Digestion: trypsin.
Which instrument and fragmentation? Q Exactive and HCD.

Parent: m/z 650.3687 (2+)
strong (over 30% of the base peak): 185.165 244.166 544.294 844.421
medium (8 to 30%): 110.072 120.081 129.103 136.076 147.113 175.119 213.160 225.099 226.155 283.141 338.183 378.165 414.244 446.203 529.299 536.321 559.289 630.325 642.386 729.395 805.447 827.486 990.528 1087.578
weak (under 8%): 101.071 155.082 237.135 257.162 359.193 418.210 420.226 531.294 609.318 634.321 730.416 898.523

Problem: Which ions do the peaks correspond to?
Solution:
y1 147.113
y2 244.166
y3 359.193
y5 529.299
y6 642.386
y7 805.447
y9 990.528
y10 1087.578
y10(2+) 544.294
b2 213.160
y1-H2O 129.103
y2-H2O 226.155
a2 185.165
int PG 155.082
int PGQ 283.141
int PGQY 446.203
int PGQYL 559.289
int PGQYLA 630.325
immonium Q 101.071
immonium Y 136.076

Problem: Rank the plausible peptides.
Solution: IVPGQYLAVDPK (confidence 99%)

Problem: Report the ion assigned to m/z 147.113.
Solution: m/z 147.113 = y1; the last residue (K), charge 1+.

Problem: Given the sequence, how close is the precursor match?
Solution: The calculated m/z comes out at 650.3690, for an error of -0.5 ppm.

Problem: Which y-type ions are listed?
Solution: y1, y2, y3, y5, y6, y7, y9 and y10.